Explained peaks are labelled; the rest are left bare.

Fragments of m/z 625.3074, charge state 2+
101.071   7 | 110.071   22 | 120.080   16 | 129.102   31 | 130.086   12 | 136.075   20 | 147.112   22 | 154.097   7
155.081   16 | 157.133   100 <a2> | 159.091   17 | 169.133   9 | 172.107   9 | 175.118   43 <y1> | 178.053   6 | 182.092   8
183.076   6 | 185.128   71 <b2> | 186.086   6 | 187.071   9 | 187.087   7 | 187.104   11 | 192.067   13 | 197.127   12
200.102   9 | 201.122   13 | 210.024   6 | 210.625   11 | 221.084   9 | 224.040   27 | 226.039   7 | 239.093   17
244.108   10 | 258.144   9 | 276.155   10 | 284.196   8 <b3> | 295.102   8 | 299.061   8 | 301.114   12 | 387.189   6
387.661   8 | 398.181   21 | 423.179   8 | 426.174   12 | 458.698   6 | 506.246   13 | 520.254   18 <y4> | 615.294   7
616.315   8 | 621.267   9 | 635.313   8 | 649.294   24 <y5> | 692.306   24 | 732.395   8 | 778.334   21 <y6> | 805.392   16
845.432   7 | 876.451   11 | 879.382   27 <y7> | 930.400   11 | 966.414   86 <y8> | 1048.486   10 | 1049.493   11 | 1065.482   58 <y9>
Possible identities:
* AIVSTEEMVDR (confidence 0.99)
Modifications: none | Precursor mass error: -1.4 ppm | Explained intensity: 42% | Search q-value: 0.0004 | Order not fixed by the main ion series: A1-I2, M8-D10

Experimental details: enzyme=trypsin. Instrument | Q Exactive HF.